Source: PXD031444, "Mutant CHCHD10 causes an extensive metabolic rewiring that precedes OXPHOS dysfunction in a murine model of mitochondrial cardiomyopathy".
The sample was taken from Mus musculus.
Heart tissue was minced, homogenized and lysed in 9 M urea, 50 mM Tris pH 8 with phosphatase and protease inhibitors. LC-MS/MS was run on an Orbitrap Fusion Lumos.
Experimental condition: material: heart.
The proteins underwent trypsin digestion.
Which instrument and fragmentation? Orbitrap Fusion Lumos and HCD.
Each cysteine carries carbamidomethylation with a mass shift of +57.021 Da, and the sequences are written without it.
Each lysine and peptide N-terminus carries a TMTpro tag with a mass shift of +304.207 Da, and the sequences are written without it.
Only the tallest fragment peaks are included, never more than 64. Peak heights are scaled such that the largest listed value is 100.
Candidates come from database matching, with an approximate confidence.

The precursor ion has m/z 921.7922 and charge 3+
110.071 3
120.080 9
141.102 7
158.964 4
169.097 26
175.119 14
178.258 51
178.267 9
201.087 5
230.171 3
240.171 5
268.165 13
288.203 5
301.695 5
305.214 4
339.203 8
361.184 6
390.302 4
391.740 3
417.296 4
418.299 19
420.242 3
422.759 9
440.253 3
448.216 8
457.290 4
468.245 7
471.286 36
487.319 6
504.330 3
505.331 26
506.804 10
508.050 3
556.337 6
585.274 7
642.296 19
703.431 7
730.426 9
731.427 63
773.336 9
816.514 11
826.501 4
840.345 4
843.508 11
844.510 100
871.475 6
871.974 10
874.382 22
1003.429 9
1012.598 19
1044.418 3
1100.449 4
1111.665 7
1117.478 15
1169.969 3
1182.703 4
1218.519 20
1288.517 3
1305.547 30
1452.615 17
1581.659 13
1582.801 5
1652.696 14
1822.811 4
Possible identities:
  LSPELPAVAEFSTNETMGHSADR	99%
Mods: only the fixed ones
Molecular formula: C112[13C]7H188N30[15N]2O41S
Error: +1.5 ppm
Share of listed intensity explained: 72%
Bonds covered: 20 of 22
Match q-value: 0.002
Protein match: Trifunctional enzyme subunit beta, mitochondrial (Hadhb, Q99JY0)
Residues: 208-230
Neutral mass: 2762.355 Da
Peptide ends: one end was not made by the enzyme
Interpreted peaks: y1+ at 175.119, y3+ at 361.184, y4+ at 448.216, y5+ at 585.274, y6+ at 642.296, y7+ at 773.336, y8+ at 874.382, y9+ at 1003.429, y10+ at 1117.478, y11+ at 1218.519, y12+ at 1305.547, y13+ at 1452.615, y14+ at 1581.659, y15+ at 1652.696, y17+ at 1822.811, b1+ at 418.299, b2+ at 505.331, b4+ at 731.427, b5+ at 844.510, b7+ at 1012.598, b8+ at 1111.665, b9+ at 1182.703, y10-NH3+ at 1100.449, y12-NH3+ at 1288.517, b2-H2O+ at 487.319, b5-H2O+ at 826.501, a1+ at 390.302, a4+ at 703.431, a5+ at 816.514, internal PA-CO at 141.102, internal PA at 169.097, internal AE at 201.087, internal PAV at 268.165, internal PAVA at 339.203, internal PAVAE at 468.245, Imm-H at 110.071, Imm-F at 120.080, whole tag at 305.214